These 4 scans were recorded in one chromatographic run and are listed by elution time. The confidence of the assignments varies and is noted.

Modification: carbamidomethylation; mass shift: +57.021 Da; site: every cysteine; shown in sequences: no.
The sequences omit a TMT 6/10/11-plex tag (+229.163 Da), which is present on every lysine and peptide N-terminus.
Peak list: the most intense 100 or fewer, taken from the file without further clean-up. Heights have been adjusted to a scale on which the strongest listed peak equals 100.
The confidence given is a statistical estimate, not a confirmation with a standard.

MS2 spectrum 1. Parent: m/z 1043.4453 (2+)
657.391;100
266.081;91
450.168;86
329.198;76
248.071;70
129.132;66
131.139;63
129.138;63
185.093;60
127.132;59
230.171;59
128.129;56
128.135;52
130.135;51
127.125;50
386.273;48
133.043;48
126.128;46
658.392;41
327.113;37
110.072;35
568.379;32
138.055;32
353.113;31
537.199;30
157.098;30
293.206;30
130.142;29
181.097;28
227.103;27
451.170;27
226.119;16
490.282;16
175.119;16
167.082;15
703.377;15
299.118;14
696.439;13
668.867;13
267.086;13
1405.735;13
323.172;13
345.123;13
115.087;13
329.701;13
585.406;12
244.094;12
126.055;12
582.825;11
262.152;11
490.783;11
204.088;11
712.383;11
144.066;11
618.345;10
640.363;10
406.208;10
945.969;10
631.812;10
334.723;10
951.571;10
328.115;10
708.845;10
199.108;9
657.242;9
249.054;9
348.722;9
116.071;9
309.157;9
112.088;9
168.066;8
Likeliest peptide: RLS[Phospho]QSSLESAT[Phospho]SPSCS (35%); RLS[Phospho]QSSLES[Phospho]ATSPSCS (20%); RLS[Phospho]QSSLESATS[Phospho]PSCS (20%); RLS[Phospho]QSS[Phospho]LESATSPSCS (5%)
Precursor neutral mass: 2084.876 Da
Peak assignments (best match):
immonium R-NH3: 112.088
reporter: 126.128
reporter: 127.125
reporter: 127.132
reporter: 128.129
reporter: 128.135
reporter: 129.132
reporter: 129.138
reporter: 130.135
reporter: 130.142
reporter: 131.139
immonium C(cam): 133.043
whole tag: 230.171
y2-H2O: 248.071
y2: 266.081
y2 isotope: 267.086
int. PSC-H2O: 327.113
int. PSC-H2O isotope: 328.115
int. PSC: 345.123
y3: 353.113
b1: 386.273
y4: 450.168
y4 isotope: 451.170
y5: 537.199
b3-H3PO4: 568.379
b4-H3PO4: 696.439

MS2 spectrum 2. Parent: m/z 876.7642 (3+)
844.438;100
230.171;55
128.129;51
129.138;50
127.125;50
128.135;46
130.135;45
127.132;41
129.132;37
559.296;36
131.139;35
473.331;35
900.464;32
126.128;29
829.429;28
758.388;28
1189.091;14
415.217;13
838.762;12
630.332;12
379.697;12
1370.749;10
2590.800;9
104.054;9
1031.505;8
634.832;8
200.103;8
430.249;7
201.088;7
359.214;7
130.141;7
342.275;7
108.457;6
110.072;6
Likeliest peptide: EAEAQAAMEANSEGS[Phospho]LTRPK (35%); EAEAQAAMEANS[Phospho]EGSLTRPK (35%); EAEAQAAMEANSEGSLT[Phospho]RPK (25%)
Source protein: Complexin-1 (Cplx1, P63040) | Precursor neutral mass: 2627.271 Da
Peak assignments (best match):
immonium M: 104.054
reporter: 126.128
reporter: 127.125
reporter: 127.132
reporter: 128.129
reporter: 128.135
reporter: 129.132
reporter: 129.138
reporter: 130.135
reporter: 130.141
reporter: 131.139
int. AQ: 200.103
int. AE: 201.088
whole tag: 230.171
b1: 359.214
b2: 430.249
y2: 473.331
b3: 559.296
b4: 630.332
b5: 758.388
b6: 829.429
b7: 900.464
b8: 1031.505
y11-H3PO4: 1370.749

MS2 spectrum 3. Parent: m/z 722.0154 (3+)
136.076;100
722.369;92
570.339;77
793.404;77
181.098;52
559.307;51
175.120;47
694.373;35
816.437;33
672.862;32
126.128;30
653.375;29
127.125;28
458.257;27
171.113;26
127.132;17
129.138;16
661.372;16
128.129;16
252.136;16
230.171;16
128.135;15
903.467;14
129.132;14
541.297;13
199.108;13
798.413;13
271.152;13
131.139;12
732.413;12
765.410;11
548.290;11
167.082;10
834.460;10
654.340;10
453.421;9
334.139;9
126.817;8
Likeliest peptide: NNTYAPTATSYT[Phospho]PNLAR (95%)
Bonds covered: 5 of 16 | Source protein: Gamma-aminobutyric acid receptor subunit alpha-1 (Gabra1, P62812) | Precursor neutral mass: 2163.024 Da | Residues whose order the peaks leave open: N1-N2, Y4-A5, P6-T12, P13-A16
Peak assignments:
reporter: 126.128
reporter: 127.125
reporter: 127.132
reporter: 128.129
reporter: 128.135
reporter: 129.132
reporter: 129.138
reporter: 131.139
immonium Y: 136.076
int. PT-CO: 171.113
y1: 175.120
int. PT-H2O: 181.098
int. PT: 199.108
whole tag: 230.171
b2: 458.257
b3-H2O: 541.297
b3: 559.307
y5: 570.339
y6-H3PO4: 653.375
a5: 765.410
b5: 793.404
y7-H3PO4: 816.437
y8-H3PO4: 903.467

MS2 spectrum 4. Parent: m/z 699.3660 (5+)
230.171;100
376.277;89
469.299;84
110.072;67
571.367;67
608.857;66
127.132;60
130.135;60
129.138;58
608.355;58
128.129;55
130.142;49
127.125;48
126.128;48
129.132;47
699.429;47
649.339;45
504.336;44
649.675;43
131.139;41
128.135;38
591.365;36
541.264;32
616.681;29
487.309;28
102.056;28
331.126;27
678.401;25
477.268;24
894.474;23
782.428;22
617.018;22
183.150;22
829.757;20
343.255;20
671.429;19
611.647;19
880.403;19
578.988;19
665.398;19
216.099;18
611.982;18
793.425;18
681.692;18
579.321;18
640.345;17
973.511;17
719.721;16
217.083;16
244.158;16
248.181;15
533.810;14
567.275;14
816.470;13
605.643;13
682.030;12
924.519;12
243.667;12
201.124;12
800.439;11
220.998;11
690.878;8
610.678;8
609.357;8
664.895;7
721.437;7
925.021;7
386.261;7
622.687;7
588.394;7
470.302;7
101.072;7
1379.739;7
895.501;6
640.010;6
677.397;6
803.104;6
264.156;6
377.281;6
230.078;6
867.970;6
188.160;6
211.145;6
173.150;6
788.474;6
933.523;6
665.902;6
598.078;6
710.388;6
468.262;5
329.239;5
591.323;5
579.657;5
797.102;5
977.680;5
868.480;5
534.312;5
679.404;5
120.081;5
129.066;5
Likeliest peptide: VGT[Phospho]PTDIHSEKELPITNDITDSSQK (98%)
Bonds covered: 13 of 24 | Source protein: Ankyrin-2 (Ank2, Q8C8R3) | Precursor neutral mass: 3491.794 Da | Residues whose order the peaks leave open: P4-D6, I7-E12, I15-I19
Peak assignments:
immonium Q: 101.072
immonium E: 102.056
immonium H: 110.072
reporter: 126.128
reporter: 127.125
reporter: 127.132
reporter: 128.129
reporter: 128.135
reporter: 129.132
reporter: 129.138
reporter: 130.135
reporter: 130.142
reporter: 131.139
int. LP-CO: 183.150
int. LP: 211.145
int. TN: 216.099
int. TD: 217.083
int. ND: 230.078
whole tag: 230.171
y2-NH3^2: 244.158
b1: 329.239
int. TND: 331.126
y1: 376.277
y1 isotope: 377.281
b2: 386.261
b3-H3PO4: 469.299
b3-H3PO4 isotope: 470.302
y2-NH3: 487.309
y2: 504.336
int. PITND: 541.264
b3: 567.275
y3: 591.365
b12^3: 611.647
b12^3 isotope: 611.982
b13^3: 649.339
b13^3 isotope: 649.675
y4: 678.401
y4 isotope: 679.404
b14^3: 681.692
b14^3 isotope: 682.030
b6-H3PO4: 782.428
y5: 793.425
b12-H3PO4^2: 867.970
b6: 880.403
y6: 894.474
b7-H3PO4: 895.501
b13-H3PO4^2: 924.519
b13-H3PO4^2 isotope: 925.021
b13^2: 973.511

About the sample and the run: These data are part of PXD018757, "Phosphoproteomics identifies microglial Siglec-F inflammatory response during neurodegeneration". Species sampled: Mus musculus. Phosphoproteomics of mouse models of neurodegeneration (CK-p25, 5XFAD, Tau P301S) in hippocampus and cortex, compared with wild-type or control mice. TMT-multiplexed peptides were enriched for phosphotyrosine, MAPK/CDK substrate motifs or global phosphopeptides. Digest: trypsin. MS/MS fragmentation: HCD.